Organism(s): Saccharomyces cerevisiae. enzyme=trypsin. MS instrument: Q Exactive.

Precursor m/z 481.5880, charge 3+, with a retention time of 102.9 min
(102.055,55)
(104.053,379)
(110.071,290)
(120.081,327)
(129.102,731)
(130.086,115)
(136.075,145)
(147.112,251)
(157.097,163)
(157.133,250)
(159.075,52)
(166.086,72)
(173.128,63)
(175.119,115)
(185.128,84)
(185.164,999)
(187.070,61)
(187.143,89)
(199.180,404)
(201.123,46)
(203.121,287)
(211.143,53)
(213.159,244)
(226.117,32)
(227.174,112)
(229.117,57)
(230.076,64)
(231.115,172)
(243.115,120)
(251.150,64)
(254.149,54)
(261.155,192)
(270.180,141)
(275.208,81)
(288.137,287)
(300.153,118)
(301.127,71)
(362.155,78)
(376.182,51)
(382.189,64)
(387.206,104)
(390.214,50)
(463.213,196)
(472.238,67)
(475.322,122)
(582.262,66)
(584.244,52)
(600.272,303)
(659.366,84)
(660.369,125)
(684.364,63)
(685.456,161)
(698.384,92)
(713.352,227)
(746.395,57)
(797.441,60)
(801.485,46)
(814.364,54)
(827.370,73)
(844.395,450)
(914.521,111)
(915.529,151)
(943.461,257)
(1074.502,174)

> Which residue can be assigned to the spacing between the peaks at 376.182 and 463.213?
The match is serine (S): gap 87.031, residue mass 87.032.

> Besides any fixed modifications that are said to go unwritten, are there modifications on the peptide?
None.

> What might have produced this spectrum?
VIGVMVMIHSDNK (0.99)

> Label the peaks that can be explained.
{"y1 +K": 147.11, "y2 +N": 261.16, "y3 +D": 376.18, "y4 +S": 463.21, "y5 +H": 600.27, "y6 +I": 713.35, "y7 +M": 844.40, "y8 +V": 943.46, "y8++": 472.24, "y9 +M": 1074.50, "b2 +VI": 213.16, "b3 +G": 270.18, "y1-H2O": 129.10, "y1-NH3": 130.09, "y5-H2O": 582.26, "y7-NH3": 827.37, "a2": 185.16, "int GV": 157.10, "int VM-CO": 203.12, "int DN": 230.08, "int VM": 231.12, "int IH": 251.15, "int GVM": 288.14, "int MVM": 362.16, "int MIH": 382.19, "int GVMV": 387.21, "M immonium": 104.05, "H immonium": 110.07}

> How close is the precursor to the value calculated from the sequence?
The error is 0.0 ppm, given a calculated m/z of 481.5880.